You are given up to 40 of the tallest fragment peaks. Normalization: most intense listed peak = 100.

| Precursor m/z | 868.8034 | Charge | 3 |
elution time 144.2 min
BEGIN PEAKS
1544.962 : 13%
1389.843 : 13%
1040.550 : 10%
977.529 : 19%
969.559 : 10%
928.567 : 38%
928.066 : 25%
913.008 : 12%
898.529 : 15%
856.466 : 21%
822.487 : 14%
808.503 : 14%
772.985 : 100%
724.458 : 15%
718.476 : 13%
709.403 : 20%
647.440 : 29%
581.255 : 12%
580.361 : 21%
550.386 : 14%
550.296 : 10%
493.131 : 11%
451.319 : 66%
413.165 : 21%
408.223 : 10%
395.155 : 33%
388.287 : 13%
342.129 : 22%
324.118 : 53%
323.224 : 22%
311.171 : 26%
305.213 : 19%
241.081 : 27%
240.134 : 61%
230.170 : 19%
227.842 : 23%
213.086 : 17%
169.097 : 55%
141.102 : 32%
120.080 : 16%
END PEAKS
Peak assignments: int(APA) at 240.134 | b2-H3PO4+ at 241.081 | intact tag at 305.213 | int(APAA) at 311.171 | b3-H3PO4+ at 342.129 | int(PAAPA) at 408.223 | b4-H3PO4+ at 413.165 | y1+ at 451.319 | b4-H2O+ at 493.131 | y2+ at 550.386 | b6-H3PO4+ at 581.255 | y3+ at 647.440 | y4+ at 718.476 | y8++ at 724.458 | y9++ at 772.985 | y10++ at 808.503 | int(PPAEK(+304.21)A) at 898.529 | y13++ at 928.066 | y13++ isotope at 928.567 | y9+ at 1544.962
Proposed peptide: (+42.01)-S(+79.97)ETAPAAPAAAPPAEK(+304.21)APVK(+304.21)
Confidence: 0.75
Runners-up: (+42.01)-SET(+79.97)APAAPAAAPPAEK(+304.21)APVK(+304.21) 0.20
These differ only in where the modification sits.
Organism: Homo sapiens | Observed mass: 2603.388 Da

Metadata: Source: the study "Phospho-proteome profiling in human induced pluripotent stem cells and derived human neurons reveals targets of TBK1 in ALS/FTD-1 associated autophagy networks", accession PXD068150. The sample was taken from Homo sapiens. Recorded for this sample: method: TMTpro 18-plex, Orbitrap HCD MS2. For digestion, trypsin was used. Note that fragmentation was by HCD.